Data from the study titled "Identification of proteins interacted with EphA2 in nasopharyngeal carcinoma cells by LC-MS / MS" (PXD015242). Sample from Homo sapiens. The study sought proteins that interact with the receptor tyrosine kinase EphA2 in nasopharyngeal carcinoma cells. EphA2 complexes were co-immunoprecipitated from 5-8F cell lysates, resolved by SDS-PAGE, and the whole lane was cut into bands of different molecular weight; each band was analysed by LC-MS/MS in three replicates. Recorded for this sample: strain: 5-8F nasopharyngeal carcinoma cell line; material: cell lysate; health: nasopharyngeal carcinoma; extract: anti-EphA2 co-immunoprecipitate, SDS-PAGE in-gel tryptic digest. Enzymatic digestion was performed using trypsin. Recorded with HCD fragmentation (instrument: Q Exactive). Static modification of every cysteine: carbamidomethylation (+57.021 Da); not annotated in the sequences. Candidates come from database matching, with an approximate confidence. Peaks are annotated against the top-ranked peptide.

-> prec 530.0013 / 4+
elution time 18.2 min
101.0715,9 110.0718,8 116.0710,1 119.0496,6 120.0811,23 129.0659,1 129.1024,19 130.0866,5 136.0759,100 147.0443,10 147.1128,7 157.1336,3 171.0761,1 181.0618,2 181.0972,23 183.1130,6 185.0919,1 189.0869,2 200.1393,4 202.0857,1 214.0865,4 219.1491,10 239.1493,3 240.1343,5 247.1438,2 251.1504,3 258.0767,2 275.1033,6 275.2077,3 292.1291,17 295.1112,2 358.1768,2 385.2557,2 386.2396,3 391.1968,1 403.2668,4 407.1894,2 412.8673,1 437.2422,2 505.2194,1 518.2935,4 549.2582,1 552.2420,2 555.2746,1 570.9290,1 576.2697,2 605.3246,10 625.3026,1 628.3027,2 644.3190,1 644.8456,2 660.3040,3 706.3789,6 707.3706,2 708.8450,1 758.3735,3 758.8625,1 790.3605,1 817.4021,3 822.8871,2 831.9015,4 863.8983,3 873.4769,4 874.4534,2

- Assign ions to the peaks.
  101.0715 -> Q immonium | 110.0718 -> H immonium | 120.0811 -> F immonium | 129.1024 -> y_1-H2O | 130.0866 -> y_1-NH3 | 136.0759 -> Y immonium | 147.1128 -> y_1 | 171.0761 -> int TS-H2O | 189.0869 -> int TS | 219.1491 -> int VF-CO | 247.1438 -> int VF | 251.1504 -> int LH | 275.1033 -> b_2-NH3 | 275.2077 -> y_2 | 292.1291 -> b_2 | 295.1112 -> int FM(ox) | 385.2557 -> y_3-H2O | 386.2396 -> y_3-NH3 | 391.1968 -> b_3 | 403.2668 -> y_3 | 518.2935 -> y_4 | 576.2697 -> y_14+++ | 605.3246 -> y_5 | 628.3027 -> y_11-CH4SO++ | 660.3040 -> y_11++ | 706.3789 -> y_6 | 790.3605 -> y_13++ | 817.4021 -> y_7-NH3 | 831.9015 -> y_14-CH4SO++ | 863.8983 -> y_14++

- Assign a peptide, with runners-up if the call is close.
  YQVFM(ox)LHSNM(ox)QTSDQKK
Probability correct: 99%

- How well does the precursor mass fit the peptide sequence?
  Theory gives m/z 530.0002; the error is then +2.0 ppm.

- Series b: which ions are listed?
  b2 and b3.

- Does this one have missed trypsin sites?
  Yes, 1: after K16.

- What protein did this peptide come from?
  3'-5' RNA helicase YTHDC2 (YTHDC2, Q9H6S0), residues 656 to 672.